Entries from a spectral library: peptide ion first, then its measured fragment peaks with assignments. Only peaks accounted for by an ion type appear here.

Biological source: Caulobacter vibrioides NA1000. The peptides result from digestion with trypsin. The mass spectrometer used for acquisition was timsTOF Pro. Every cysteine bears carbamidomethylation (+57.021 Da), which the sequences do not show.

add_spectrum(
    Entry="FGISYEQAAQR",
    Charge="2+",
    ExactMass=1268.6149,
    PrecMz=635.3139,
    peakList={
    318.180: (18, "b3"),
    374.212: (25, "y3"),
    445.251: (11, "y4"),
    533.269: (9, "y9++"),
    553.276: (9, "y10-NH3++"),
    573.315: (34, "y5"),
    626.305: (11, "prec-H2O++"),
    626.805: (14, "prec-NH3++"),
    702.353: (56, "y6"),
    865.414: (49, "y7"),
    934.443: (9, "y8-H2O"),
    935.420: (9, "y8-NH3"),
    952.443: (100, "y8"),
    1065.541: (6, "y9"),
    1122.568: (6, "y10"),
    1123.573: (6, "y10 iso1")
}
)
Estimated confidence: high, 99%

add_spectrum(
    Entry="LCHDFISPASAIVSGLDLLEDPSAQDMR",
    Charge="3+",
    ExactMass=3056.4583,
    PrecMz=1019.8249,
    peakList={
    306.154: (7, "y2"),
    421.184: (12, "y3"),
    549.245: (12, "y4"),
    620.283: (5, "y5"),
    673.271: (6, "b5"),
    786.360: (5, "b6"),
    804.363: (75, "y7"),
    873.391: (8, "b7"),
    919.393: (60, "y8"),
    996.521: (7, "b19-H2O++"),
    1048.431: (52, "y9"),
    1161.514: (15, "y10"),
    1181.543: (24, "b11-H2O"),
    1199.543: (17, "b11"),
    1274.608: (10, "y11"),
    1312.637: (23, "b12"),
    1411.695: (23, "b13"),
    1498.745: (8, "b14"),
    1537.749: (9, "b15-H2O"),
    1555.769: (10, "b15"),
    1640.837: (9, "a16"),
    1668.837: (20, "b16"),
    1783.869: (37, "b17"),
    1878.910: (6, "b18-H2O"),
    1896.942: (46, "b18"),
    2010.032: (69, "b19"),
    2139.079: (69, "b20"),
    2254.101: (52, "b21"),
    2509.217: (6, "b24"),
    2637.292: (25, "b25"),
    3057.474: (100, "prec")
}
)
Estimated confidence: high, 99%

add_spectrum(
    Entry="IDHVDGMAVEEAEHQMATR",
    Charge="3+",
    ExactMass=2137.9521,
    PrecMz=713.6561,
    peakList={
    253.092: (2, "int(DH)"),
    304.095: (4, "int(DGM)"),
    338.182: (2, "a3"),
    347.205: (3, "y3"),
    348.167: (3, "b3-H2O"),
    366.175: (18, "b3"),
    428.193: (2, "y7-NH3++"),
    437.250: (5, "a4"),
    465.243: (6, "b4"),
    478.240: (6, "y4"),
    580.278: (4, "b5"),
    606.301: (11, "y5"),
    743.360: (18, "y6"),
    839.367: (11, "b8"),
    872.403: (4, "y7"),
    938.439: (5, "b9"),
    943.439: (8, "y8"),
    1072.480: (10, "y9"),
    1201.521: (10, "y10"),
    1300.590: (3, "y11"),
    1533.644: (3, "b14"),
    1559.689: (7, "y14"),
    1674.716: (14, "y15"),
    1773.792: (12, "y16"),
    1910.847: (33, "y17"),
    2025.880: (13, "y18"),
    2138.958: (100, "prec")
}
)
Estimated confidence: high, 99%